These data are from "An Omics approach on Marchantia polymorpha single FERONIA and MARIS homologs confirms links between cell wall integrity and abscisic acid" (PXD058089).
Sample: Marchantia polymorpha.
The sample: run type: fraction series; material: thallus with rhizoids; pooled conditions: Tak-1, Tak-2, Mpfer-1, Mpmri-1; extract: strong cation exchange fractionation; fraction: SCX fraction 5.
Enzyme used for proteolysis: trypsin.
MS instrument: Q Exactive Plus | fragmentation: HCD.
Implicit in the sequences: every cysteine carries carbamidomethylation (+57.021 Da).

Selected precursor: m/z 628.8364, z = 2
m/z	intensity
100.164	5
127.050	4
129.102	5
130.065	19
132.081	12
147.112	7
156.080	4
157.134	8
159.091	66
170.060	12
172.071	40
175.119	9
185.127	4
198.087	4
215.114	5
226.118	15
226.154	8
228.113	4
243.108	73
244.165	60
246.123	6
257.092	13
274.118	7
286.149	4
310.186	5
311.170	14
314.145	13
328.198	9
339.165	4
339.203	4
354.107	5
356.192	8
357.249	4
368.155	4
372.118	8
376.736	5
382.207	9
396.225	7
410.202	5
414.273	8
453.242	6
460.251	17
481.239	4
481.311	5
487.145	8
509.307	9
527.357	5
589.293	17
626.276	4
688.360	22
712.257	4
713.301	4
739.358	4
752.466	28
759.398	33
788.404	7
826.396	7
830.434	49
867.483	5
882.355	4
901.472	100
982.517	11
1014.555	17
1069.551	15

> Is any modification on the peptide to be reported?
No reportable modification.

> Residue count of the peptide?
13 residues in total.

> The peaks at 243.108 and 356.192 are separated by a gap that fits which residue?
Here the gap is 113.084, a match for leucine or isoleucine (L/I) with its residue mass of 113.084.

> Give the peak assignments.
y9 901.47; b3 243.11; y8 830.43; b2 172.07; y7 759.40; y6 688.36; y4 460.25; y10 1014.56; y5 589.29; y1 175.12; a4 328.20; AI-CO internal 157.13; b4 356.19; b5-NH3 410.20; a3 215.11; AI internal 185.13; b6-NH3 481.24; b4-NH3 339.17; y2-H2O 286.15

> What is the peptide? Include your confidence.
GNAIAAAVEGVER
Confidence: secure, 99%
Other contenders: nothing close
Probably mixed in: WSDDPQLGIPK (2+), giving y1 147.11; y2 244.17; b2 274.12; y3 357.25; y4 414.27; y5 527.36; y7 752.47; y9 982.52; y10 1069.55